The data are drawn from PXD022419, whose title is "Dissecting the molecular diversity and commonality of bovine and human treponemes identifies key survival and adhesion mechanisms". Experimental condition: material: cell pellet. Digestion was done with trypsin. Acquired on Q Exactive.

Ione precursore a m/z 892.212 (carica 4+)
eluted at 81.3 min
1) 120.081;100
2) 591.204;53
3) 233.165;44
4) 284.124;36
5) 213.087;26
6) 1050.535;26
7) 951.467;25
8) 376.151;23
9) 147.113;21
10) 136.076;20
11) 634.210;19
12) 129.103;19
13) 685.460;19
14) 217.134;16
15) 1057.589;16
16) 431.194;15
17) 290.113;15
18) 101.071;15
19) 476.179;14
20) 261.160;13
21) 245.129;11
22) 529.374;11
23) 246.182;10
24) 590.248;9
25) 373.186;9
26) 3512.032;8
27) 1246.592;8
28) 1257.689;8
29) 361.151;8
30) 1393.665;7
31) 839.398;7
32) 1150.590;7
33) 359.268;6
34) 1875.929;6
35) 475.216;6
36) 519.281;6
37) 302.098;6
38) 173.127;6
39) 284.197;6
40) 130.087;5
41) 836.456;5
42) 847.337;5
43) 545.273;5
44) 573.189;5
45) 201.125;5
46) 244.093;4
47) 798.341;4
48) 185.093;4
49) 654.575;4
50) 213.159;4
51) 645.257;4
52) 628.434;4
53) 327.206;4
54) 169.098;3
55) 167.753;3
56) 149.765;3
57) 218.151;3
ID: FLPDYVDEQKTGIFPADPFQSLDQEGVGLLVK (90%)
Mods: none | Elemental formula: C165H249N37O51 | Monoisotopic mass: 3564.8028 Da | Cleavages seen: 10 of 31 | Protein: Pyruvate, phosphate dikinase (ppdK, A0A0B7GVS2) | Location: 802-833 | Measured neutral mass: 3564.819 Da
Fragment ions: 147.113 = y1 +K; 246.182 = y2 +V; 359.268 = y3 +L; 529.374 = y5 +GL; 628.434 = y6 +V; 685.460 = y7 +G; 1057.589 = y10 +DQE; 1257.689 = y12 +SL; 261.160 = b2 +FL; 1393.665 = b12; 129.103 = y1-H2O; 130.087 = y1-NH3; 1246.592 = b22-NH3^2+; 233.165 = a2; 284.124 = internal PAD; 284.197 = internal GLL; 327.206 = internal GVGL; 373.186 = internal PFQ; 376.151 = internal PDY; 431.194 = internal FPAD; 475.216 = internal PDYV; 590.248 = internal PDYVD; 101.071 = imm Q; 120.081 = imm F; 136.076 = imm Y